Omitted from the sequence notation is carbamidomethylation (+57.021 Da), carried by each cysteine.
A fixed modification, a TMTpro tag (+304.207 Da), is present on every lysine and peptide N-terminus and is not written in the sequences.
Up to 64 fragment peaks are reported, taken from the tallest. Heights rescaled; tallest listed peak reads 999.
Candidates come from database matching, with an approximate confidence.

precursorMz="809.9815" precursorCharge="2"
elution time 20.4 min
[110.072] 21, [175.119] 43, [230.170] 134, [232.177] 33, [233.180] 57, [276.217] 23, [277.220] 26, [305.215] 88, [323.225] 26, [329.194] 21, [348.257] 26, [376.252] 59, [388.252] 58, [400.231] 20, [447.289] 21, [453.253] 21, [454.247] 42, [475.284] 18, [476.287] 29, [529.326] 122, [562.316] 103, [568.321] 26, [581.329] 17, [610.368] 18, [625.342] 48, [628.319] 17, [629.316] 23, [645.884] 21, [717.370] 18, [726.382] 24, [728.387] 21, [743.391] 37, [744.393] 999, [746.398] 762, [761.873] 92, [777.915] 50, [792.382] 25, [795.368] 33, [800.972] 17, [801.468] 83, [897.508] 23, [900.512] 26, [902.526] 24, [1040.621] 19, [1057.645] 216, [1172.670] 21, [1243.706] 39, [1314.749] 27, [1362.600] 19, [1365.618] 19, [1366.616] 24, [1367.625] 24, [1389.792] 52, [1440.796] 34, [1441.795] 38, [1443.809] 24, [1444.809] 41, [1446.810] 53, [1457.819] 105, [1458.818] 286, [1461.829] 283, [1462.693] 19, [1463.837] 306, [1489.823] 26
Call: AADKGPAAGPR, 0.99
Modifications: only the fixed ones
Precursor mass error: +2.3 ppm
Share of listed intensity explained: 20%
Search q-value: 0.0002
Protein match: ATP-dependent RNA helicase DDX54 (DDX54, Q8TDD1)
Location: 2-12
Precursor neutral mass: 1617.948 Da
Order not fixed by the main ion series: P6-A7, G9-P10
Labelled peaks: y1+ (175.119), y3+ (329.194), y4+ (400.231), y6+ (568.321), y7+ (625.342), y8+ (1057.645), y8++ (529.326), y9+ (1172.670), y10+ (1243.706), b1+ (376.252), b2+ (447.289), b3+ (562.316), b7++ (610.368), b8++ (645.884), y8-NH3+ (1040.621), a1+ (348.257), precursor-H2O++ (800.972), precursor-NH3++ (801.468), whole tag (305.215)

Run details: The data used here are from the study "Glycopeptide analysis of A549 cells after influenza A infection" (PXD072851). Sample details: organism: Homo sapiens; influenza A virus; strain: A549; material: cells; fraction: F13. Proteins were subjected to digestion with trypsin. Fragmented by HCD.